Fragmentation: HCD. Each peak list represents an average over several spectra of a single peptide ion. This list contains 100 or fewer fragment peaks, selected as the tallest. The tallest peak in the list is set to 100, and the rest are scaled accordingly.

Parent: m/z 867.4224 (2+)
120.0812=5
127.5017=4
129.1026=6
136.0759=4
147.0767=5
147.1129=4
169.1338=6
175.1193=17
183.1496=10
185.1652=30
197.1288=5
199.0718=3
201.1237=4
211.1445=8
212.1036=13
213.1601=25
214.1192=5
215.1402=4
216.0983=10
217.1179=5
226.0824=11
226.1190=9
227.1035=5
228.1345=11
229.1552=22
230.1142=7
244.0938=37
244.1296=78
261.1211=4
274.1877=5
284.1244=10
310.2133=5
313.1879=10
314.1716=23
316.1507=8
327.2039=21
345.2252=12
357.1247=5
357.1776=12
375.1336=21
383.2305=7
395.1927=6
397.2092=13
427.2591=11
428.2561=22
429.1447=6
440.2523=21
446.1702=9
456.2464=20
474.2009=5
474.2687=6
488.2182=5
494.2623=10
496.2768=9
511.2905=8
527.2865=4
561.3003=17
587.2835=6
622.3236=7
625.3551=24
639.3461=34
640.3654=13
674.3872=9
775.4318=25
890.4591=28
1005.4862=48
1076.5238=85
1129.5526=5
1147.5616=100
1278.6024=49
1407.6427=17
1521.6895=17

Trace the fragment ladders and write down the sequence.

The precursor's neutral mass is 1732.830 Da, given m/z 867.4224 and charge 2+.

Stepping through the y ions from the C-terminus, beginning from water plus a proton (19.018):
y1 175.1193: +156.1015 = R
y2 274.1877: +99.0684 = V
y3 345.2252: +71.0375 = A
y4 474.2687: +129.0435 = E
y5 561.3003: +87.0316 = S
y6 674.3872: +113.0869 = L/I
y7 775.4318: +101.0446 = T
y8 890.4591: +115.0273 = D
y9 1005.4862: +115.0271 = D
y10 1076.5238: +71.0376 = A
y11 1147.5616: +71.0378 = A
y12 1278.6024: +131.0408 = M
y13 1407.6427: +129.0403 = E
y14 1521.6895: +114.0468 = N
The whole peptide (MH+) lies 212.15 above the last y ion, matching a gap that may be L/I + V (this step gives no order)

b ladder as read from the N-terminus, with a proton (1.007) as the base:
b2 213.1601: +212.1528 = a gap that may be L/I + V (this step gives no order)
b3 327.2039: +114.0438 = N
b4 456.2464: +129.0425 = E
b5 587.2835: +131.0371 = M

What the steps support is [212.1528 Da]NEMAADDTLSEAVR; they leave the rest open. L is written for L/I.

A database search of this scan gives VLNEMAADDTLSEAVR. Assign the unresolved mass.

212.1528 Da is VL, whose residues add up to 212.152.
Peptide mass: 1732.830 Da (calculated).

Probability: 99%
Fragment ions: 175.1193 = y1; 274.1877 = y2; 345.2252 = y3; 474.2687 = y4; 561.3003 = y5; 674.3872 = y6; 775.4318 = y7; 890.4591 = y8; 1005.4862 = y9; 1076.5238 = y10; 1147.5616 = y11; 1278.6024 = y12; 1407.6427 = y13; 1521.6895 = y14; 213.1601 = b2; 327.2039 = b3; 456.2464 = b4; 587.2835 = b5; 1129.5526 = y11-H2O; 185.1652 = a2; 428.2561 = a4; 197.1288 = TL-H2O internal; 201.1237 = LS internal; 215.1402 = TL internal; 216.0983 = NE-CO internal; 226.0824 = NE-H2O internal; 228.1345 = LN internal; 244.0938 = NE internal; 357.1247 = NEM-H2O internal; 357.1776 = LNE internal; 375.1336 = NEM internal; 446.1702 = NEMA internal; 488.2182 = LNEM internal